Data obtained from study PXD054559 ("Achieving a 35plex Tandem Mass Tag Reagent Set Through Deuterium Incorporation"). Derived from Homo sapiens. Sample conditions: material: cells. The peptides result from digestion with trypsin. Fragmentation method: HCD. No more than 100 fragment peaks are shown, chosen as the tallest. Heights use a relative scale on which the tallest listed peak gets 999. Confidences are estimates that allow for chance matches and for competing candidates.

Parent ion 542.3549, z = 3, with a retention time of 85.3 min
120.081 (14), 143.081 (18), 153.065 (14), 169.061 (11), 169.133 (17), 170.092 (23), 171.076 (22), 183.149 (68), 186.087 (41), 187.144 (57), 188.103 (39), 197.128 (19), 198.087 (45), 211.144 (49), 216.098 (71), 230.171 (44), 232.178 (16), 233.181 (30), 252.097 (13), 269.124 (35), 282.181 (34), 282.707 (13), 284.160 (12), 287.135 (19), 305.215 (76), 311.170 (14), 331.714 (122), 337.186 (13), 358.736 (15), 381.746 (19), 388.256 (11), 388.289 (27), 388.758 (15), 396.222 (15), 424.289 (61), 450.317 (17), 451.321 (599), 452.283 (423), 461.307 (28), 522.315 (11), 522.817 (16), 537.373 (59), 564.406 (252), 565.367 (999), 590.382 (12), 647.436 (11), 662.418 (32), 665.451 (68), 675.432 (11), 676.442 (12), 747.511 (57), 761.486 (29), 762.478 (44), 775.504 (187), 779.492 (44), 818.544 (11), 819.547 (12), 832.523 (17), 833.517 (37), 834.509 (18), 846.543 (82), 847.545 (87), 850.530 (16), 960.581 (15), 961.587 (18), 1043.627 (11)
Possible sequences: {"[+304.2071]-FLPLANTLK[+304.2071]": "fairly confident"}
PTMs: a TMTpro tag on the N-terminus and a TMTpro tag on K9
Molecular formula: C65[13C]14H131N13[15N]4O18
Theoretical neutral mass: 1624.0209 Da
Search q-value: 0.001
From protein: RRP12-like protein (RRP12, Q5JTH9)
Measured neutral mass: 1624.043 Da
Peptide ends: one end was not made by the enzyme
Stretches of unproven order: none
Peak assignments: 120.08 (immonium F), 183.15 (int. LP-28), 186.09 (int. AN), 188.10 (int. NT-28), 198.09 (int. NT-18), 211.14 (int. LP), 216.10 (int. NT), 269.12 (int. ANT-18), 282.18 (int. PLA), 282.71 (y2(2+)), 287.14 (int. ANT), 305.22 (cleaved tag), 396.22 (int. PLAN), 424.29 (a1), 451.32 (y1), 452.28 (b1), 537.37 (a2), 564.41 (y2), 565.37 (b2), 647.44 (y3-18), 662.42 (b3), 665.45 (y3), 747.51 (a4), 761.49 (y4-18), 762.48 (y4-17), 775.50 (b4), 779.49 (y4), 818.54 (a5), 832.52 (y5-18), 833.52 (y5-17), 846.54 (b5), 847.55 (b5+i), 850.53 (y5), 960.58 (b6), 961.59 (b6+i), 1043.63 (b7-18)